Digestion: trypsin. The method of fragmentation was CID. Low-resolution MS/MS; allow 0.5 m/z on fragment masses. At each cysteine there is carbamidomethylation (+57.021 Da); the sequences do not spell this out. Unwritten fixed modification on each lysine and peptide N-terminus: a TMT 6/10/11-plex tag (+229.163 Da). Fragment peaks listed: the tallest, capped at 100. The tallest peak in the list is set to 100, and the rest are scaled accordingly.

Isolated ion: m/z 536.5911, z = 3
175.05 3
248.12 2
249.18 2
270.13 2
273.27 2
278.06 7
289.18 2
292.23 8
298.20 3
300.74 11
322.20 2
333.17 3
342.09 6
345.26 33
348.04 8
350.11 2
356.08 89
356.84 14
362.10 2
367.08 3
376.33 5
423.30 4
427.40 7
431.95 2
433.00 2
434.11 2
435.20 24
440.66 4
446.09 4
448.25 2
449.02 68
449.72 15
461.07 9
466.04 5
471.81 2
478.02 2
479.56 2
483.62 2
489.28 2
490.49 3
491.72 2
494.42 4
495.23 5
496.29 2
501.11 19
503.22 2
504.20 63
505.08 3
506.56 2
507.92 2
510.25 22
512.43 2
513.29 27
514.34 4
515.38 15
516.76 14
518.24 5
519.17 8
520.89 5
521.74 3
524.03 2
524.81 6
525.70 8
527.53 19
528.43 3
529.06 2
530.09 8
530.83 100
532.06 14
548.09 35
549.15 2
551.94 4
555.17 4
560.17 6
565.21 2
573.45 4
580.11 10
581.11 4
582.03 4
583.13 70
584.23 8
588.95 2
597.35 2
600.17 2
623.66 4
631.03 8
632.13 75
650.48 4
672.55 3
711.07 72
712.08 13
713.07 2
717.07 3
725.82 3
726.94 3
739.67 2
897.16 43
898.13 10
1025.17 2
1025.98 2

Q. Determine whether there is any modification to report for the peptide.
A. No modification to report.

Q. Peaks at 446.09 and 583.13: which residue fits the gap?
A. Taking the difference yields 137.04, in agreement with histidine (H), residue mass 137.06.

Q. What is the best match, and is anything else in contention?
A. DTHQWYVCNR
Estimated confidence: firm

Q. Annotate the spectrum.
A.
175.05  y1
548.09  y4
1025.17  y7
513.29  y7 2+
632.13  y9 2+
446.09  b2
583.13  b3
292.23  b3 2+
580.11  b7 2+
555.17  a3
356.08  y5 2+ or b4 2+
711.07  y5 or b4
897.16  y6 or b5
549.15  y4 M+1
584.23  b3 M+1
1025.98  y7 M+1

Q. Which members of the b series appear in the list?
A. b2, b3 and b7.

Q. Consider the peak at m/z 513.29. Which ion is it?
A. The ion y7 2+ accounts for m/z 513.29: the last 7 residues (QWYVCNR), charge 2+.

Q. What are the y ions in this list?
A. y1, y4, y7 and y9.

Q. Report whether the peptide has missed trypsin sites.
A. No missed sites.